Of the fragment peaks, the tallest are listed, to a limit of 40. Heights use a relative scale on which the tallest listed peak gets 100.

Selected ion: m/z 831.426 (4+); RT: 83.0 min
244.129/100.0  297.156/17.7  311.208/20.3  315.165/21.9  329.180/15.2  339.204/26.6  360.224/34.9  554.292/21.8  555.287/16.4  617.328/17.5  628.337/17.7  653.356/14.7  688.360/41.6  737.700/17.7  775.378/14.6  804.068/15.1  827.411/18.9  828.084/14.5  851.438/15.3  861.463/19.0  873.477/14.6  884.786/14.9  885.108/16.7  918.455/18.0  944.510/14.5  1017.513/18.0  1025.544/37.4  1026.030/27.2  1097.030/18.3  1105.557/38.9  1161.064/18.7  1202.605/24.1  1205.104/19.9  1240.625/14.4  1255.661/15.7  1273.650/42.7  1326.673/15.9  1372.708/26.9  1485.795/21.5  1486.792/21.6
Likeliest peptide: AATLNTVTAAAQC(cam)GGDVHVLVAGSNAK(cam)AAADAAAK (0.40) / something else (0.60)
Peak labels:
244.13  b3
1273.65  y14
688.36  y8
1105.56  y23++
1025.54  y22++
360.22  y4
1372.71  y15
339.20  b4-H2O
1202.61  y13
315.17  NTV internal
554.29  b6-H2O
1486.79  y16 M+1
1485.80  y16
1205.10  y25++
861.46  y18++
827.41  y26+++
1161.06  y24-NH3++
1097.03  y23-NH3++
297.16  NTV-H2O internal
617.33  y7
555.29  b6-NH3
1326.67  y28++
1255.66  y14-H2O
329.18  TLN internal
884.79  y28+++
653.36  b7-H2O
873.48  y9
944.51  y10
1240.63  y26++

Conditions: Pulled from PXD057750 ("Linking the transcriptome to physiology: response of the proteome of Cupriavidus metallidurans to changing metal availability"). The analysed material came from Cupriavidus metallidurans CH34. Sample conditions: medium: Tris-buffered mineral salt medium with sodium gluconate. The peptides come from proteins digested with trypsin. Setup: Orbitrap Exploris 480, HCD.